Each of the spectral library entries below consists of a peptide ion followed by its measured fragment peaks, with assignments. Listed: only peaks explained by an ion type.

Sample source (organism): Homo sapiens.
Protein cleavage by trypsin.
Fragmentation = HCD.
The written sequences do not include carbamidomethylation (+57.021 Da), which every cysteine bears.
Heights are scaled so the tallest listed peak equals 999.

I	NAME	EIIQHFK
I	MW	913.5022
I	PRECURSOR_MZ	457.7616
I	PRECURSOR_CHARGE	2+
mass/charge	height	Ion
110.072	587	Imm-H
120.082	647	Imm-F
129.103	999	y(1)-H2O
130.087	359	y(1)-NH3
147.114	678	y(1)
215.140	826	a(2)
225.124	153	b(2)-H2O
243.135	125	b(2)
294.181	456	y(2)
336.697	186	y(5) 2+
379.211	109	int(IQH)
431.243	430	y(3)
448.755	763	prec-H2O 2+
541.290	141	y(4)-H2O
542.279	424	y(4)-NH3
559.300	191	y(4)
603.328	100	b(5)-H2O
672.391	767	y(5)
$$$$
How sure: 99%

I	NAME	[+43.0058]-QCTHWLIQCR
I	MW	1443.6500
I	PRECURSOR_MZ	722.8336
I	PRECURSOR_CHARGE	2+
mass/charge	height	Ion
101.071	110	Imm-Q
110.072	999	Imm-H
133.043	91	Imm-C(cam)
144.077	153	a(1)
158.093	97	y(1)-NH3
159.092	66	Imm-W
172.072	387	b(1)
175.119	423	y(1)
211.119	80	int(TH-CO)
239.114	115	int(TH)
289.097	80	int(QC)
296.151	119	int(HW-CO)
300.171	59	int(WL)
318.124	178	y(2)-NH3
324.146	150	int(HW)
332.103	96	b(2)
335.150	133	y(2)
399.145	83	int(CTH)
425.195	51	int(THW)
437.230	45	int(HWL)
446.182	95	y(3)-NH3
463.209	279	y(3)
542.216	72	a(4)
553.182	102	b(4)-NH3
559.266	60	y(4)-NH3
570.210	82	b(4)
576.293	354	y(4)
689.378	743	y(5)
739.263	46	b(5)-NH3
756.290	46	b(5)
858.434	60	y(6)-NH3
869.375	46	b(6)
875.458	994	y(6)
1012.516	303	y(7)
1113.564	162	y(8)
$$$$
How sure: 99%

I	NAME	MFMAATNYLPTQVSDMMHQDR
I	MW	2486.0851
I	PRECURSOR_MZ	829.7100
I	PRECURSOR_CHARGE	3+
mass/charge	height	Ion
110.072	89	Imm-H
120.081	320	Imm-F
136.076	309	Imm-Y
175.119	188	y(1)
203.085	88	int(MA)
216.097	73	int(TN)
251.121	999	a(2)
274.122	85	int(MAA)
279.116	756	b(2)
309.157	74	int(PTQ-H2O)
327.167	63	int(PTQ)
350.154	71	int(FMA)
379.160	176	int(TNY)
391.201	65	int(NYL)
410.158	207	b(3)
418.204	90	y(3)
426.235	61	int(PTQV)
555.266	228	y(4)
614.764	70	y(10)-H2O 2+
722.814	402	y(12) 2+
779.361	160	y(13) 2+
817.347	278	y(6)
932.371	92	y(7)
1019.409	546	y(8)
1118.470	299	y(9)
1427.612	62	y(12)-NH3
1444.632	703	y(12)
$$$$
How sure: 90%

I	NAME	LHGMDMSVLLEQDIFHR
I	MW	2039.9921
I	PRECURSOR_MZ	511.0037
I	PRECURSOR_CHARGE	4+
mass/charge	height	Ion
110.072	171	Imm-H
120.081	267	Imm-F
175.119	460	y(1)
185.164	147	int(VL-CO)
199.181	585	int(LL-CO)
213.160	194	int(VL)
215.139	345	int(LE-CO)
227.176	370	int(LL)
243.134	207	int(LE)
251.150	390	b(2)
300.192	70	int(SVL)
312.178	390	y(2)
386.663	120	b(7) 2+
399.204	174	y(6)-H2O 2+
399.702	280	y(6)-NH3 2+
408.211	259	y(6) 2+
441.153	163	int(HGMD)
459.247	767	y(3)
463.728	700	y(7)-H2O 2+
472.731	513	y(7) 2+
529.275	999	y(8) 2+
536.230	123	b(5)-H2O
554.237	438	b(5)
572.330	504	y(4)
585.817	915	y(9) 2+
635.352	161	y(10) 2+
678.866	132	y(11) 2+
685.283	374	b(6)
687.360	612	y(5)
754.299	901	b(7)-H2O
772.313	624	b(7)
798.388	138	y(6)-NH3
815.416	861	y(6)
853.368	356	b(8)-H2O
871.382	457	b(8)
926.450	61	y(7)-H2O
944.457	936	y(7)
1057.547	297	y(8)
$$$$
How sure: 99%